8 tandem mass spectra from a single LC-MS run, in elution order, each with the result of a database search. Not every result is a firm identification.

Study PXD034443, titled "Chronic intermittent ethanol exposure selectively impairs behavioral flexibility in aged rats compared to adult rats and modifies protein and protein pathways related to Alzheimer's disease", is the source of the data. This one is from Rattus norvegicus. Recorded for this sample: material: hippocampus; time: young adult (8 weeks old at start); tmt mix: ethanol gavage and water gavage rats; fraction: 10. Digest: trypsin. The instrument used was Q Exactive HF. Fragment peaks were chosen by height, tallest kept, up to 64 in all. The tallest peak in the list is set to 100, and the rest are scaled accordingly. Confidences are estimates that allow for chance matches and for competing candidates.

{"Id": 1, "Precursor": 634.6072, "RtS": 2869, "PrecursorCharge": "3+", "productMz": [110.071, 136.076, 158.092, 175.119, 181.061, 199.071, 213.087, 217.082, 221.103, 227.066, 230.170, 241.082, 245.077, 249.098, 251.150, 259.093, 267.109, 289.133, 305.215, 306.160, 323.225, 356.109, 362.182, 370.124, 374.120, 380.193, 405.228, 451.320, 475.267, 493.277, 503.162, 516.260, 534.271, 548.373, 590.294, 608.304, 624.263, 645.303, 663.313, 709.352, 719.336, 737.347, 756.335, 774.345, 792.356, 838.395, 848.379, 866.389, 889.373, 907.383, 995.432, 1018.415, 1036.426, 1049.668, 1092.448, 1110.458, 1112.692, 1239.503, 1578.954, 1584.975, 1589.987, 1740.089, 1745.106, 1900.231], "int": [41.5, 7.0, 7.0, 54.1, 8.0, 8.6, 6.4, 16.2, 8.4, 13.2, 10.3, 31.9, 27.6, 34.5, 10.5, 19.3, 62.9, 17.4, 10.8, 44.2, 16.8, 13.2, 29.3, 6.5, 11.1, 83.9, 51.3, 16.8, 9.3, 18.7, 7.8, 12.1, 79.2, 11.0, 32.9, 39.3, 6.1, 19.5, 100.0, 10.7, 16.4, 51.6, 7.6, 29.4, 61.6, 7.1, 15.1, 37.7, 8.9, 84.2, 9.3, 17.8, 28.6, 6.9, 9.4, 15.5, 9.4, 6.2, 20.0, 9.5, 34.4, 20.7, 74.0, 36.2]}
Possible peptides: {"EHLLDEEEDEEEVMR": "99%"}
Mods: none; Intensity explained: 79%
Peak assignments: 110.071 imm H | 158.092 y1-NH3 | 175.119 y1 | 217.082 DE-CO internal | 227.066 DE-H2O internal | 241.082 EE-H2O internal | 245.077 DE internal | 249.098 b2-H2O | 251.150 HL internal | 259.093 EE internal | 267.109 b2 | 289.133 y2-NH3 | 306.160 y2 | 356.109 DEE-H2O internal | 362.182 b3-H2O | 374.120 DEE internal | 380.193 b3 | 405.228 y3 | 475.267 b4-H2O | 493.277 b4 | 503.162 DEEE internal | 516.260 y4-H2O | 534.271 y4 | 590.294 b5-H2O | 608.304 b5 | 645.303 y5-H2O | 663.313 y5 | 709.352 a6 | 719.336 b6-H2O | 737.347 b6 | 774.345 y6-H2O | 792.356 y6 | 838.395 a7 | 848.379 b7-H2O | 866.389 b7 | 889.373 y7-H2O | 907.383 y7 | 995.432 b8 | 1018.415 y8-H2O | 1036.426 y8 | 1092.448 b9-H2O | 1110.458 b9 | 1239.503 b10

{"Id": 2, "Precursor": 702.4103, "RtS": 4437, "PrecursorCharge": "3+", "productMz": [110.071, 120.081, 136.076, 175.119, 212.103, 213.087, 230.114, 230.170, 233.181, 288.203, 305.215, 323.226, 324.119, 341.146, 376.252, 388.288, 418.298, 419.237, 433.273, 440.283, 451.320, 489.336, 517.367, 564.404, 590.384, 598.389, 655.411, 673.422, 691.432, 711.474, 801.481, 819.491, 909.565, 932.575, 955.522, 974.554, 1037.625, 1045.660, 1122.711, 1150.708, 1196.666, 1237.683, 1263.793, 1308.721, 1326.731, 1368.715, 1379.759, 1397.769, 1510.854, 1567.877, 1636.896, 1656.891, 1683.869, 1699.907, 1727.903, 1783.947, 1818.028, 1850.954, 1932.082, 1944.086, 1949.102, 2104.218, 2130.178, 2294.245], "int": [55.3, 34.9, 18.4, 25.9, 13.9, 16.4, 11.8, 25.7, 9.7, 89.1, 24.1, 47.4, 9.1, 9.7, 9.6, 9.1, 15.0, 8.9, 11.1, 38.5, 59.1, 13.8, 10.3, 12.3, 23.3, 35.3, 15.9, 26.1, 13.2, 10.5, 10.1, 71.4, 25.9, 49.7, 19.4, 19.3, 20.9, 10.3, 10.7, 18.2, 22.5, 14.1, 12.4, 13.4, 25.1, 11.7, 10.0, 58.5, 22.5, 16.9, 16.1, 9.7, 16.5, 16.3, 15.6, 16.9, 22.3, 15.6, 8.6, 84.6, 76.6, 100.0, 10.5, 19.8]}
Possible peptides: {"[+304.2071]-K[+304.2071]GDQILSVN[-17.0265]GVDLR": "55%"}
Peak assignments: 175.119 y1 | 288.203 y2 | 305.215 tag ion | 909.565 b3 | 955.522 y9 | 1037.625 b4 | 1122.711 a5 | 1150.708 b5 | 1196.666 y11 | 1263.793 b6 | 1368.715 y13 | 1818.028 b12

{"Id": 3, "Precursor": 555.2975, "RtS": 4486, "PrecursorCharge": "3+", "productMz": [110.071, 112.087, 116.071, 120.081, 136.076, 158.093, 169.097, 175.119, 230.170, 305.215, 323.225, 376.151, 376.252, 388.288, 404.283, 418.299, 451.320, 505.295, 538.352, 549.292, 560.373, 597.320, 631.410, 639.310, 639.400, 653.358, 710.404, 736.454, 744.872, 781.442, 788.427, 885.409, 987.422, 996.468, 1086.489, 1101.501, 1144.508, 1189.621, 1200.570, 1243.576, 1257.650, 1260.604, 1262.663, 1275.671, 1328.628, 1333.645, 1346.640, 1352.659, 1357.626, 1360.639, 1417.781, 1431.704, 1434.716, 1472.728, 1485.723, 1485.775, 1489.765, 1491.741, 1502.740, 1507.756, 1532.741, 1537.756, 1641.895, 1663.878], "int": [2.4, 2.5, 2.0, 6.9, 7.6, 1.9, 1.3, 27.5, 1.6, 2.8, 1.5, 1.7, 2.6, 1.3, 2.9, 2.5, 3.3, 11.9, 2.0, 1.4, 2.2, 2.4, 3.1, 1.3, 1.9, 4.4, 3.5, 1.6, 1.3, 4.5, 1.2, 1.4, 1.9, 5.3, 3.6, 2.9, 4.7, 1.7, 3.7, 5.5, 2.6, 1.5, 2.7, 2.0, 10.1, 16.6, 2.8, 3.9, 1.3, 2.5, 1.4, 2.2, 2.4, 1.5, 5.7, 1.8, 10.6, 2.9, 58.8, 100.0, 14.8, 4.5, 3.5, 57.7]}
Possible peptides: no peptide assigned

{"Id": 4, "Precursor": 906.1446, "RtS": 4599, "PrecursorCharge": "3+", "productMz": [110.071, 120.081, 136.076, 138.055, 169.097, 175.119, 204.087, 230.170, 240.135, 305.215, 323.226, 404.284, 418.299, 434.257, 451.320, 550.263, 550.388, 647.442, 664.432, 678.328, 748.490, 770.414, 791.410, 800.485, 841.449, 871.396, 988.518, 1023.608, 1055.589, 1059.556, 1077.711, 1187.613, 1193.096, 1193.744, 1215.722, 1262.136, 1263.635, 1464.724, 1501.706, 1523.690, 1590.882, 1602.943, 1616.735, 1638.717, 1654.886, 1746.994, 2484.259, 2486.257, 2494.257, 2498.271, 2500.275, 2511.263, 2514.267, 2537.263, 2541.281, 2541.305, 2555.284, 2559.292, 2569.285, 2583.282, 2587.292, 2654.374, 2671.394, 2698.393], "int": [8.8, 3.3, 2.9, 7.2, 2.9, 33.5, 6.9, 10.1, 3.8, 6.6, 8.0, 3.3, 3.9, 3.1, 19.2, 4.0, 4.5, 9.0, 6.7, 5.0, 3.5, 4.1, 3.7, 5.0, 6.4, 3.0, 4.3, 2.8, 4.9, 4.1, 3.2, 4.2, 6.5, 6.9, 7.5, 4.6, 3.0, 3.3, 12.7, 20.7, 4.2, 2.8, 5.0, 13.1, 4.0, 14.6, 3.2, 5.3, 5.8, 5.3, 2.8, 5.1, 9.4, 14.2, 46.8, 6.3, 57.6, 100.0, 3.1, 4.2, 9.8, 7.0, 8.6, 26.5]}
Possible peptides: {"[+304.2071]-EGAAHAFAQYNLDQFTPVK[+304.2071] selected as M+1": "90%"}
Mods: a TMTpro tag on the N-terminus and a TMTpro tag on K19; Intensity explained: 14%
Peak assignments: 110.071 imm H | 120.081 imm F | 136.076 imm Y | 305.215 tag ion | 434.257 b1 | 451.320 y1 | 550.388 y2 | 647.442 y3 | 748.490 y4 | 770.414 b5 | 841.449 b6 | 988.518 b7 | 1023.608 y6 | 1059.556 b8 | 1187.613 b9 | 1464.724 b11

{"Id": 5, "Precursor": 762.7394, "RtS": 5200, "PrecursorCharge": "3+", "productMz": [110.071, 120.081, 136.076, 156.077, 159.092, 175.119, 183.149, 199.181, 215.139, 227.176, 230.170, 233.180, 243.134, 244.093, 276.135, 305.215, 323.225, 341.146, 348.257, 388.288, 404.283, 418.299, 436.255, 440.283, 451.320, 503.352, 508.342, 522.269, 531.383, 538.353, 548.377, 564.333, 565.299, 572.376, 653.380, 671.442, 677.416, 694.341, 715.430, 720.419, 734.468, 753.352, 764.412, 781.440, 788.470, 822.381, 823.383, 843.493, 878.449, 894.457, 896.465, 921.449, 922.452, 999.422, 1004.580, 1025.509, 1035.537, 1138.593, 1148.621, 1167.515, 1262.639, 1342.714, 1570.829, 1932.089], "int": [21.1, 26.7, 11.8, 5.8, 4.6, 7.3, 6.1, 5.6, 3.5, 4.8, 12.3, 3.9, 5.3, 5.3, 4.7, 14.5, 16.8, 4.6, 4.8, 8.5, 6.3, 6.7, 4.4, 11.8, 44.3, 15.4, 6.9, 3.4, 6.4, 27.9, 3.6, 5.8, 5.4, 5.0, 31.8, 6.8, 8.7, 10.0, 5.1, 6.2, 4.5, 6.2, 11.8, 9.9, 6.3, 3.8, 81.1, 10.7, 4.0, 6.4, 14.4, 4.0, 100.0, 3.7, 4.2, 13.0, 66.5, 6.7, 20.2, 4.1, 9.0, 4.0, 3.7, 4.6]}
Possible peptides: {"[+304.2071]-MEEEVLLLEDQN[+0.9840]SK[+304.2071]": "99%"}
Mods: a TMTpro tag on the N-terminus, deamidation on N12 and a TMTpro tag on K14; Intensity explained: 62%
Peak assignments: 199.181 LL-CO internal | 215.139 LE-CO internal | 227.176 LL internal | 243.134 LE internal | 244.093 DQ internal | 305.215 tag ion | 436.255 b1 | 451.320 y1 | 538.353 y2 | 565.299 b2 | 653.380 y3 | 694.341 b3 | 764.412 y4-NH3 | 781.440 y4 | 823.383 b4 | 878.449 y5-H2O | 894.457 a5 | 896.465 y5 | 922.452 b5 | 1025.509 y6 | 1035.537 b6 | 1138.593 y7 | 1148.621 b7

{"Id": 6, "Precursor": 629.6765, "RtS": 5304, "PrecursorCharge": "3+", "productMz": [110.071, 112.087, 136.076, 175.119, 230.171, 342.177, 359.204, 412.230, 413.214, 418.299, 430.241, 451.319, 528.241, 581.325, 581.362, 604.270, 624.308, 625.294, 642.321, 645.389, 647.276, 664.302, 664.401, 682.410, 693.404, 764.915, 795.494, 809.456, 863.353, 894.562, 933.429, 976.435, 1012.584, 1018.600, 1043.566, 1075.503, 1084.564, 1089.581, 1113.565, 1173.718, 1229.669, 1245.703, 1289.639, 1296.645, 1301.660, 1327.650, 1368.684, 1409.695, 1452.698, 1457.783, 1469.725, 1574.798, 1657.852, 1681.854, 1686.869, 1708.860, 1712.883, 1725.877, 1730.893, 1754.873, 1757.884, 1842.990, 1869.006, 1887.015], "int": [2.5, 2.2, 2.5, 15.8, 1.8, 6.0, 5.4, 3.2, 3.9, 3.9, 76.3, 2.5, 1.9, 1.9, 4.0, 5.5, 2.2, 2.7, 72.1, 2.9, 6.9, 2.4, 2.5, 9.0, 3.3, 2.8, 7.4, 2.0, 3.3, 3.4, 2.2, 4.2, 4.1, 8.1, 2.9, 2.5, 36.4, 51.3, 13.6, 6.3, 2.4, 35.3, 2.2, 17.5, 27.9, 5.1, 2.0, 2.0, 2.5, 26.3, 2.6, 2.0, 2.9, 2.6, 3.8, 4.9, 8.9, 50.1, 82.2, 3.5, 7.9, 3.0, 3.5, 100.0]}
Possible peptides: {"[+304.2071]-LYTLVLTDPDAPSR, carrying a sodium ion in place of a proton (+21.982 Da) at an undetermined site": "90%"}
Peak assignments: 112.087 imm R-NH3 | 136.076 imm Y | 175.119 y1 | 342.177 y3-NH3 | 359.204 y3 | 412.230 y4-H2O | 413.214 y4-NH3 | 418.299 b1 | 430.241 y4 | 581.362 b2 | 647.276 y6-NH3 | 664.302 y6 | 664.401 b3-H2O | 682.410 b3 | 795.494 b4 | 863.353 y8-NH3 | 894.562 b5 | 976.435 y9-NH3 | 1075.503 y10-NH3 | 1289.639 y12-NH3 | 1452.698 y13-NH3 | 1457.783 b10 | 1469.725 y13 | 1887.015 prec

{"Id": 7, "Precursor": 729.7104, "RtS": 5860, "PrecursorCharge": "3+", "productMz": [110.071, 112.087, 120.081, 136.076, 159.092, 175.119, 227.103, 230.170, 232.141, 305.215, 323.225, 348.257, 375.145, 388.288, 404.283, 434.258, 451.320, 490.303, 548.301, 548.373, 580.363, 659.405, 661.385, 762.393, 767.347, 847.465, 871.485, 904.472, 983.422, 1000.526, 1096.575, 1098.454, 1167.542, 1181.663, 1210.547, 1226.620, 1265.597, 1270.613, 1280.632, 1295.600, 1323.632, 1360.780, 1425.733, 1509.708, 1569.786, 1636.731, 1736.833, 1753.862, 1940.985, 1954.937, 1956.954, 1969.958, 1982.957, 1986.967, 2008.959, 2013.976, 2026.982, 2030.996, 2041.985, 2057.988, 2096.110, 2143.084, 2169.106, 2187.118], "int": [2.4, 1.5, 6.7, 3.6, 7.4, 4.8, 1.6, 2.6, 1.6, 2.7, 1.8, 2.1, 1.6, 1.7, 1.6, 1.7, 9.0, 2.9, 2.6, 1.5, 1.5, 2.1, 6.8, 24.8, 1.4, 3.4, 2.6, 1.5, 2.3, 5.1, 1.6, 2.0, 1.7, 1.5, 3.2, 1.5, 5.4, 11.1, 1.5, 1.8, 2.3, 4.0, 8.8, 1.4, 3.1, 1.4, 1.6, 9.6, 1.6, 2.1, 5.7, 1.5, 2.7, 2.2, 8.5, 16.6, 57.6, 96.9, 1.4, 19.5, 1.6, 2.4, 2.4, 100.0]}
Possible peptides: {"[+304.2071]-ENLWLNLTDGSILC[+57.0215]GR with a sodium ion in place of a proton (+21.982 Da); the site is not settled": "90%"}
Peak assignments: 112.087 imm R-NH3 | 159.092 imm W | 175.119 y1 | 232.141 y2 | 305.215 tag ion | 375.145 y3-NH3 | 434.258 b1 | 548.301 b2 | 661.385 b3 | 762.393 y7 | 847.465 b4 | 983.422 y9-NH3 | 1210.547 y11-NH3 | 1323.632 y12-NH3 | 1425.733 b9 | 1509.708 y13-NH3 | 1569.786 b11 | 1736.833 y15-NH3 | 1753.862 y15 | 2187.118 prec

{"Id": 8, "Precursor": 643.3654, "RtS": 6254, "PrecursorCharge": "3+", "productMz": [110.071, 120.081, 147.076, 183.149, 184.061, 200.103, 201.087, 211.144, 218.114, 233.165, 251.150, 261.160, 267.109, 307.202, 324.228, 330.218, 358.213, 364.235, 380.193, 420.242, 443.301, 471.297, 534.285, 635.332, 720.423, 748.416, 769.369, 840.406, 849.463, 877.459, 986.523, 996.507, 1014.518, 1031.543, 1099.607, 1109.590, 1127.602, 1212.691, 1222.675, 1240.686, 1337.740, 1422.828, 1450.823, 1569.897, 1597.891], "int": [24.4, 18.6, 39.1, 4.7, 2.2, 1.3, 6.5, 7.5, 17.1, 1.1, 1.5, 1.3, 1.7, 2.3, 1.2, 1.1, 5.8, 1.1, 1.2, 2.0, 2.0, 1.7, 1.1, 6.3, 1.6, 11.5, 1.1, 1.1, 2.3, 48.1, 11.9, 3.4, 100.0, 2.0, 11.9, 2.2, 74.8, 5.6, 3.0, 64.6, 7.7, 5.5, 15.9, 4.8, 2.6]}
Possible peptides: {"[+304.2071]-DNTIEHLLPLFLAQ": "99%"}
Mods: a TMTpro tag on the N-terminus; Intensity explained: 98%; Peptide ends: one end was not made by the enzyme
Peak assignments: 110.071 imm H | 120.081 imm F | 147.076 y1 | 183.149 LP-CO internal | 200.103 y2-H2O | 201.087 y2-NH3 | 211.144 LP internal | 218.114 y2 | 233.165 LF-CO internal | 251.150 HL internal | 261.160 LF internal | 267.109 EH internal | 324.228 LLP internal | 358.213 PLF internal | 364.235 HLL internal | 380.193 IEH internal | 420.242 b1 | 471.297 LPLF internal | 534.285 b2 | 635.332 b3 | 720.423 a4 | 748.416 b4 | 849.463 a5 | 877.459 b5 | 986.523 a6 | 996.507 b6-H2O | 1014.518 b6 | 1099.607 a7 | 1109.590 b7-H2O | 1127.602 b7 | 1212.691 a8 | 1222.675 b8-H2O | 1240.686 b8 | 1337.740 b9 | 1422.828 a10 | 1450.823 b10 | 1569.897 a11 | 1597.891 b11